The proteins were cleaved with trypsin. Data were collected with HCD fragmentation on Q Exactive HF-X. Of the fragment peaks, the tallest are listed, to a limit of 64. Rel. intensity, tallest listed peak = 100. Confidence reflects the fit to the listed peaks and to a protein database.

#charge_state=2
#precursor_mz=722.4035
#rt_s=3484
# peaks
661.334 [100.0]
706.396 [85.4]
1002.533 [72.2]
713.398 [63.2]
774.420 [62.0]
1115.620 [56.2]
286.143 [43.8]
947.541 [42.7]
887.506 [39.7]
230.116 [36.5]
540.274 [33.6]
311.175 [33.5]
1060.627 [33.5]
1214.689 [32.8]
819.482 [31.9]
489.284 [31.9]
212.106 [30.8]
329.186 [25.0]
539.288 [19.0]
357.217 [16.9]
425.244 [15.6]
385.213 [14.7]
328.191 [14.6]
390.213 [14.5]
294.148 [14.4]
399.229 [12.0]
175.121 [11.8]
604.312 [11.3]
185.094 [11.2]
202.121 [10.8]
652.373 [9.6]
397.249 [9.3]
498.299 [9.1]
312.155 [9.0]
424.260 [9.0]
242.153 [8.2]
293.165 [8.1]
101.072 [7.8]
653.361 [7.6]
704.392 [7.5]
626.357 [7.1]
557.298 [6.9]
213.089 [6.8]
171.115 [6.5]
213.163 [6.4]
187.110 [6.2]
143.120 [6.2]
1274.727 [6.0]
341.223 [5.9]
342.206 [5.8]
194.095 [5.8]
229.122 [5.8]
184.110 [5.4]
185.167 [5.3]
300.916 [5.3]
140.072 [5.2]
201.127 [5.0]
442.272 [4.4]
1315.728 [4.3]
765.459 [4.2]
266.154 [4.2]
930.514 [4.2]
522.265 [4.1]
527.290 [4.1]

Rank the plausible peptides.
{"QTVIDLLGDVSQR": "99%"}

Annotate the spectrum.
101.072 is a1; 175.121 is y1; 185.167 is VI-CO internal; 187.110 is VS internal; 201.127 is TV internal; 202.121 is a2; 212.106 is b2-H2O; 213.089 is b2-NH3; 213.163 is VI internal; 229.122 is ID internal; 230.116 is b2; 311.175 is b3-H2O; 328.191 is VID internal; 329.186 is b3; 342.206 is IDL internal; 390.213 is y3; 399.229 is DLLG internal; 424.260 is b4-H2O; 425.244 is b4-NH3; 442.272 is b4; 489.284 is y4; 539.288 is b5-H2O; 540.274 is b5-NH3; 557.298 is b5; 604.312 is y5; 652.373 is b6-H2O; 653.361 is b6-NH3; 661.334 is y6; 713.398 is precursor-H2O^2; 765.459 is b7-H2O; 774.420 is y7; 887.506 is y8; 1002.533 is y9; 1115.620 is y10; 1214.689 is y11; 1315.728 is y12
Likely also present: VADVLQIPAYLSR, 2+, precursor 722.92. Ions: 171.115 is b2; 286.143 is b3; 385.213 is b4; 498.299 is b5; 626.357 is b6; 706.396 is y6; 819.482 is y7; 947.541 is y8; 1060.627 is y9; 1274.727 is y11